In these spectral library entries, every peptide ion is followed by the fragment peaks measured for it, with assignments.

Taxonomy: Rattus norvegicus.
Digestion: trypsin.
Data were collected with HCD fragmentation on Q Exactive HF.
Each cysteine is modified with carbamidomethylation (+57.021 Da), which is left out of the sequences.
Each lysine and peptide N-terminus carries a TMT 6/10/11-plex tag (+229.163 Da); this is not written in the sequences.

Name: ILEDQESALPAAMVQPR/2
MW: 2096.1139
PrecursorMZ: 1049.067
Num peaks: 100
110.072 33
112.087 33 immonium R-NH3
116.559 228
116.570 46
116.615 350
116.625 80
116.671 150
116.681 34
116.727 31
138.055 40
168.066 27
169.097 29 int PA
173.150 37
175.120 109 y1
175.156 35
176.160 40
204.087 33
230.170 593 whole tag
240.135 91 int PAA
248.182 44
255.145 187 y2-NH3
272.172 274 y2
301.208 31
304.318 42
315.260 341 a1
343.184 26
343.255 745 b1
365.194 42
366.179 39
371.177 48 int PAAM
376.278 45
383.207 53 y3-NH3
400.230 130 y3
428.344 40 a2
456.339 363 b2
456.406 26
470.251 34
499.298 89 y4
549.291 65
557.388 64 a3
585.382 388 b3
598.306 68 int PAAMVQ
603.395 32
614.839 34
630.341 119 y5
655.395 77
699.399 30
700.409 999 b4
768.482 160
772.419 39 y7
800.471 53 a5
823.404 45
828.469 180 b5
852.447 46 y8-NH3
869.267 28
869.467 908 y8
869.661 27
929.517 53 a6
936.495 53
957.510 279 b6
978.619 85
982.551 185 y9
1021.558 48
1026.550 44
1028.545 42
1031.552 47
1040.057 177 prec-H2O^2+
1040.560 376 prec-NH3^2+
1044.554 156 b7
1046.545 29
1053.597 118 y10
1054.587 81
1088.575 27
1097.576 97 b8-H2O
1115.580 371 b8
1140.621 277 y11
1200.657 34
1210.649 26 b9-H2O
1228.664 656 b9
1269.665 135 y12
1379.723 34 b11-NH3
1380.688 76 y13-NH3
1396.746 49 b11
1397.723 477 y13
1467.795 67 b12
1495.728 34 y14-NH3
1512.761 184 y14
1513.752 200 y14 13C
1598.822 51 b13
1624.768 26 y15-NH3
1641.786 159 y15
1697.893 34 b14
1698.902 45 b14 13C
1754.883 274 y16
1825.948 55 b15
1867.962 54
1922.981 45
1938.990 63
1940.008 197
1944.954 29
Match confidence: 0.99

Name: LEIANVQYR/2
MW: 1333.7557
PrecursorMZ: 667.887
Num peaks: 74
101.072 130 immonium Q
110.072 771
112.088 86 immonium R-NH3
115.087 60
116.072 81
120.081 143
136.076 287 immonium Y
141.907 56
158.093 216 y1-NH3
175.119 974 y1
176.161 100
186.088 68
188.162 58
191.454 52
230.171 999 whole tag
245.475 52
248.182 191
270.690 55
304.279 99
304.316 103
315.261 234 a1
321.157 231 y2-NH3
330.233 65
338.185 94 y2
343.256 312 b1
358.230 171
376.276 373
385.735 72
395.227 143
432.189 64
444.303 73 a2
463.310 157
472.298 382 b2
494.778 121
505.320 221
508.264 139
529.782 63
546.380 88
568.371 61
584.284 79
585.380 237 b3
607.332 72
616.389 81
637.342 71
652.391 199
653.389 202
656.424 165 b4
658.846 77
659.364 110 prec-NH3^2+
662.331 66 y5-NH3
734.465 171
750.396 182 y6
751.418 61
763.416 76
770.473 364 b5
771.456 173
789.443 89
798.457 101
863.479 312 y7
869.530 217 b6
883.478 109
943.460 74
992.521 352 y8
997.590 234 b7
1012.558 180
1013.550 196
1105.595 162
1106.553 75
1160.635 64
1161.595 111
1176.652 272
1177.640 571
1178.638 573
1180.644 492
Match confidence: 0.99

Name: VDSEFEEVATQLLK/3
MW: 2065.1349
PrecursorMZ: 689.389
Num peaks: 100
101.071 88 immonium Q
102.056 288 immonium E
119.082 45
120.072 45
120.081 538 immonium F
136.075 87
155.082 42 int AT-H2O
159.092 122
173.092 56 int AT
175.119 147
176.107 89
201.124 37
212.103 40 int TQ-H2O
217.281 280
221.129 126
230.115 136 int TQ
230.171 224 whole tag
231.114 50
241.082 60 int EE-H2O
249.124 91 int EF-CO
254.151 56
259.093 145 int EE
277.119 74 int EF
283.137 36
283.168 45
285.120 34
304.300 45
345.157 39
356.750 43
375.273 59
376.276 995 y1
404.205 36
408.159 93
410.769 36
444.266 77 b2
468.731 103
475.347 113
477.323 69
488.357 35
489.361 999 y2
533.253 181
535.240 118
539.340 45
546.382 84
582.787 114
587.362 34
588.317 44
602.446 499 y3
646.359 54
654.367 42
659.350 55
660.343 298 b4
661.339 68
668.822 90
669.342 34
674.438 94
677.708 45
682.319 152
687.455 140
713.477 80 y4-NH3
730.508 186 y4
731.502 36
758.421 34
773.500 67
789.398 34 b5-H2O
795.369 45
807.411 288 b5
813.352 93
814.361 230
815.364 240
831.548 220 y5
884.565 82
893.458 61
902.584 83 y6
927.441 57
928.441 119
936.452 257 b6
937.443 118
952.522 49
965.464 47
966.486 50
1006.543 47
1014.472 50
1015.472 115
1037.500 46 a7
1064.508 44
1065.242 37
1065.497 704 b7
1067.488 85
1078.558 56
1079.558 58
1112.480 35
1128.521 41
1129.530 128
1130.506 57
1164.562 174 b8
1165.551 86
1179.590 73
1235.584 88
1318.647 39 b10-H2O
Match confidence: 0.99